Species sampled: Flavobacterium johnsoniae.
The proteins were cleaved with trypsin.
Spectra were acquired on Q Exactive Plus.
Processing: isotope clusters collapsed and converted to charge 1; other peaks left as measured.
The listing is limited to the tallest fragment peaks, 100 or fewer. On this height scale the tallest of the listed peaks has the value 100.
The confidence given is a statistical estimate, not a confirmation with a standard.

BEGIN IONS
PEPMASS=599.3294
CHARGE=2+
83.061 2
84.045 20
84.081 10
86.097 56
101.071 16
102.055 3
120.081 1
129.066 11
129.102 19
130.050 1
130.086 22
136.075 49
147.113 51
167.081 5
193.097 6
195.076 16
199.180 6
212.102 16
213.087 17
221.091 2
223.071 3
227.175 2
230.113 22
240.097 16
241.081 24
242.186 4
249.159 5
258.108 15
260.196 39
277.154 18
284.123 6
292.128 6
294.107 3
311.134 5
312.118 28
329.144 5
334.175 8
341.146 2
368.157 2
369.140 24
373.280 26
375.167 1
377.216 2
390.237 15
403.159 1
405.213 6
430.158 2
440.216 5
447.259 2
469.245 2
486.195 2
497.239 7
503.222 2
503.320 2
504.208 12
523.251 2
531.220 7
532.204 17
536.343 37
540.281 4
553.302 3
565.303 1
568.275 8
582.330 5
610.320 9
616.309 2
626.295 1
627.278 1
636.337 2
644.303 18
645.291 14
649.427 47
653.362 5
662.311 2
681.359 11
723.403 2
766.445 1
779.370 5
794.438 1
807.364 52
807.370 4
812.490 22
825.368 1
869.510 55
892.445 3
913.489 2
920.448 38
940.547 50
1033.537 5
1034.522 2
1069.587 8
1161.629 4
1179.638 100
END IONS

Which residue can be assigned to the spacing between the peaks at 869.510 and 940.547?
Observed difference: 71.037. Matching residue: alanine (A). Residue mass: 71.037.

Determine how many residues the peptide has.
10 residues in total.

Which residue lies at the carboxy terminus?
Lysine [K].

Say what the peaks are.
84.045 = Imm-E-H2O | 84.081 = Imm-K-NH3 | 86.097 = Imm-L/I | 101.071 = a1 | 102.055 = Imm-E | 129.066 = AG internal | 129.102 = y1-H2O | 130.086 = y1-NH3 | 136.075 = Imm-Y | 147.113 = y1 | 193.097 = GY-CO internal | 199.180 = LI-CO internal | 221.091 = GY internal | 227.175 = LI internal | 230.113 = a2 | 240.097 = b2-H2O | 241.081 = b2-NH3 | 242.186 = y2-H2O | 249.159 = YL-CO internal | 258.108 = b2 | 260.196 = y2 | 277.154 = YL internal | 292.128 = AGY internal | 311.134 = b3-H2O | 312.118 = b3-NH3 | 329.144 = b3 | 334.175 = GYL internal | 368.157 = b4-H2O | 369.140 = b4-NH3 | 373.280 = y3 | 390.237 = LYL internal | 405.213 = AGYL internal | 440.216 = YLY internal | 497.239 = GYLY internal | 503.320 = LYLI internal | 531.220 = b5-H2O | 532.204 = b5-NH3 | 536.343 = y4 | 553.302 = YLYL internal | 644.303 = b6-H2O | 645.291 = b6-NH3 | 649.427 = y5 | 662.311 = b6 | 807.364 = b7-H2O | 812.490 = y6 | 825.368 = b7 | 869.510 = y7 | 920.448 = b8-H2O | 940.547 = y8 | 1033.537 = b9-H2O | 1034.522 = b9-NH3 | 1069.587 = y9

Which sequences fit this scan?
QEAGYLYLIK, probability 99%

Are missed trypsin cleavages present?
Zero.

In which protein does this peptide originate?
Conserved repeat domain protein (Fjoh_3952, A5FCV7), residues 3182 to 3191.

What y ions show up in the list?
y1, y2, y3, y4, y5, y6, y7, y8 and y9.